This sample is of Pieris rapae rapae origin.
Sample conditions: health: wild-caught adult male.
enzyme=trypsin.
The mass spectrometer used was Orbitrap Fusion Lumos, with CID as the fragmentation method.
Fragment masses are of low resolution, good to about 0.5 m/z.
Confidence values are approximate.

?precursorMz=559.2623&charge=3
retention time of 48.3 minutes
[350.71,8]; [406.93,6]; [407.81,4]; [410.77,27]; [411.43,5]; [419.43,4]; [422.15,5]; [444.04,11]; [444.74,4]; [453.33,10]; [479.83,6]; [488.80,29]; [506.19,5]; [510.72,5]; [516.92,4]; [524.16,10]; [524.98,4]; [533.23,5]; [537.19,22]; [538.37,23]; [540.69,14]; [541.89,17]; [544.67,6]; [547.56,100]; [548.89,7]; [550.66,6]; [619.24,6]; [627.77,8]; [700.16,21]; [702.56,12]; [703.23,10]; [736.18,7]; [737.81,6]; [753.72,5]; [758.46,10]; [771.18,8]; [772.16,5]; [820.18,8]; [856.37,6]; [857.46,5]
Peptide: (+57.02)-LTGKFETAAYDSC(+57.02)R [very low, 35%]
Neutral mass: 1674.765 Da
Identified fragments: b9 2+ at 488.80, y4 at 537.19, y5 at 700.16, y12 2+ at 702.56, b8 2+ at 453.33, b11 2+ at 627.77, y6 at 771.18, y3 at 422.15, y6 13C at 772.16